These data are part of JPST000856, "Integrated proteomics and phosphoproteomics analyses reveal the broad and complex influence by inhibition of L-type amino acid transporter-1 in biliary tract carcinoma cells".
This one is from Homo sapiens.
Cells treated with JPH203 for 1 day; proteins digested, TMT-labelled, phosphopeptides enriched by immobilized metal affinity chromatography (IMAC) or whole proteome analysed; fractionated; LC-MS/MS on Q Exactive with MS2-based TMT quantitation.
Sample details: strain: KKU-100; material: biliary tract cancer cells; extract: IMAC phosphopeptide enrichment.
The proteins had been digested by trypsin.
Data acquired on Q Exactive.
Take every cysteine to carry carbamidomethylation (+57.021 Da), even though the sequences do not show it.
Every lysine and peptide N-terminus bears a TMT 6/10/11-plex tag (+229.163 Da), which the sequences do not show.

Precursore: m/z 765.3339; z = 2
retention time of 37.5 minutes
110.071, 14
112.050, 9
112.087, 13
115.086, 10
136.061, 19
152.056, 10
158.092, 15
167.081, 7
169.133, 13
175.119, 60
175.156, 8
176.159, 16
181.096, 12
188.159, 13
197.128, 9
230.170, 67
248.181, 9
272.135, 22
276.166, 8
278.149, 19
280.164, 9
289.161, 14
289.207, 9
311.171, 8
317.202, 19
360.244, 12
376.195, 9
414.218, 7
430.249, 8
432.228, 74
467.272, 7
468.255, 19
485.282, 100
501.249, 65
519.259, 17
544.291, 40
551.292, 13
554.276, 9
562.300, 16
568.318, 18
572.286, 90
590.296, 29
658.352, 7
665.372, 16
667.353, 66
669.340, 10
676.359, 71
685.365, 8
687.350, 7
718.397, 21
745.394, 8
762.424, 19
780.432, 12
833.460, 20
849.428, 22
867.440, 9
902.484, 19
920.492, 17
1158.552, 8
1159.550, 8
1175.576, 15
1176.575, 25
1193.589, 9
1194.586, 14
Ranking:
* SDS(ph)APPT(ph)PVNR - firm, 99%
Mods: phosphorylation on S3 and phosphorylation on T7 | Calculated monoisotopic mass: 1528.6527 Da | Error: +0.4 ppm | Bond coverage: 5 of 10 | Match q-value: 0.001 | Measured neutral mass: 1528.653 Da
Annotation:
112.087 R-NH3 immonium
158.092 y1-NH3
169.133 internal-PV-CO
175.119 y1
197.128 internal-PV
230.170 tag ion
272.135 y2-NH3
289.161 y2
289.207 a1
311.171 internal-PVN
317.202 b1
414.218 b2-H2O
432.228 b2
467.272 y4-H2O
468.255 y4-NH3
485.282 y4
501.249 b3-H3PO4
568.318 y5-H3PO4
572.286 b4-H3PO4
665.372 y6-H3PO4
669.340 b5-H3PO4
762.424 y7-H3PO4
833.460 y8-H3PO4